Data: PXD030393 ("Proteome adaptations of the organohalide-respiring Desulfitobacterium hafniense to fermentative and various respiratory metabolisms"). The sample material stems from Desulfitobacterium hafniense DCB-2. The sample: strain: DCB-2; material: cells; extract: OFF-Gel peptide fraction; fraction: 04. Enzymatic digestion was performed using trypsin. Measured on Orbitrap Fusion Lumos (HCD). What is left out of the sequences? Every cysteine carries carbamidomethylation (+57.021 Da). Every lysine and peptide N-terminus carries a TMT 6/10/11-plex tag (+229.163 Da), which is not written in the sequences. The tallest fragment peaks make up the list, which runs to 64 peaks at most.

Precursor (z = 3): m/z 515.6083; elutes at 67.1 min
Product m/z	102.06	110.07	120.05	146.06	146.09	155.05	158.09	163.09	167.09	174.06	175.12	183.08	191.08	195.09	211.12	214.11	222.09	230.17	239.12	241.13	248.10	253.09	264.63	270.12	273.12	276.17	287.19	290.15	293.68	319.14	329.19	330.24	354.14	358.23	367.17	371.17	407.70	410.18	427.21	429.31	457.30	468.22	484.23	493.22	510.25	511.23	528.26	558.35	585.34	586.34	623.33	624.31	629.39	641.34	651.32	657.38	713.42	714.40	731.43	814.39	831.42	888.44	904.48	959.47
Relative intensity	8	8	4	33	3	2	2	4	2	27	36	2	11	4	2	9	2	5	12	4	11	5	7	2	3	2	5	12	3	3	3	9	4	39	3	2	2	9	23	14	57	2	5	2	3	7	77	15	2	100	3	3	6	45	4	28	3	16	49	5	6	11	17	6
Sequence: GAVEAGW[+3.9949]ITHDR, 90%
Chemical formula: C64[13C]4H106N19[15N]O21; Precursor mass error: +5.5 ppm; Share of listed intensity explained: 78%; Bond coverage: 11 of 11; Protein's organism: Desulfitobacterium hafniense; Stretches of unproven order: none
Peak assignments:
- 586.34: b4
- 528.26: y4
- 457.30: b3
- 641.34: y5
- 358.23: b2
- 175.12: y1
- 657.38: b5
- 427.21: y3
- 904.48: b7
- 714.40: b6
- 558.35: a4
- 429.31: a3
- 239.12: internal TH
- 290.15: y2
- 888.44: y7
- 248.10: internal GW[+3.9949]
- 330.24: a2
- 214.11: y3^2
- 410.18: y3-17
- 110.07: Imm-H
- 102.06: Imm-E
- 511.23: y4-17
- 264.63: y4^2
- 831.42: y6
- 629.39: a5
- 959.47: y8
- 287.19: b1
- 253.09: internal HD
- 814.39: y6-17
- 230.17: whole tag
- 354.14: internal THD
- 623.33: y5-18
- 624.31: y5-17
- 510.25: y4-18
- 273.12: y2-17
- 319.14: internal AGW[+3.9949]
- 158.09: y1-17
- 407.70: y6-17^2
- 211.12: internal TH-28